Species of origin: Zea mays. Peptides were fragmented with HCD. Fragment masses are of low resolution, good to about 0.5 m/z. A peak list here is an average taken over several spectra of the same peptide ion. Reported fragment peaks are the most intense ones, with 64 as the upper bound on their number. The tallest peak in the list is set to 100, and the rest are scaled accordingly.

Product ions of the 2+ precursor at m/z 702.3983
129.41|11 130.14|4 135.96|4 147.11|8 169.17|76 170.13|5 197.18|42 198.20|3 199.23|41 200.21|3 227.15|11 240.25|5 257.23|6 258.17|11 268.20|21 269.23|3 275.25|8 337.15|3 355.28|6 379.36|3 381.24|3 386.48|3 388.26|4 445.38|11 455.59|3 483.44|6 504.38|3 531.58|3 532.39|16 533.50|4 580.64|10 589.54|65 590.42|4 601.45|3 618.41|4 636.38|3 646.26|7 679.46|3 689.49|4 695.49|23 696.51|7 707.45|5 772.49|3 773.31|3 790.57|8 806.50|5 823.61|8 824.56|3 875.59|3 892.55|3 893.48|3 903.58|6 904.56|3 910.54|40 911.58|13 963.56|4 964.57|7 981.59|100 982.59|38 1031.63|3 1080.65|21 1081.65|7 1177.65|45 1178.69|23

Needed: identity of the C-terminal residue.
K, that is, lysine.

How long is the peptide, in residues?
13 residues long.

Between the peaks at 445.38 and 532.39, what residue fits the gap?
The residue matching the gap of 87.01 is serine (S), residue mass 87.03.

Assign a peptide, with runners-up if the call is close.
IIPVASQYSGIQK (confidence 99%)

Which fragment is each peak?
147.11: y1
275.25: y2
388.26: y3
445.38: y4
532.39: y5
695.49: y6
823.61: y7
910.54: y8
981.59: y9
1080.65: y10
1177.65: y11
589.54: y11++
227.15: b2
130.14: y1-NH3
257.23: y2-H2O
258.17: y2-NH3
806.50: y7-NH3
892.55: y8-H2O
893.48: y8-NH3
963.56: y9-H2O
964.57: y9-NH3
580.64: y11-H2O++
199.23: a2
533.50: y5 13C
696.51: y6 13C
824.56: y7 13C
911.58: y8 13C
982.59: y9 13C
1081.65: y10 13C
1178.69: y11 13C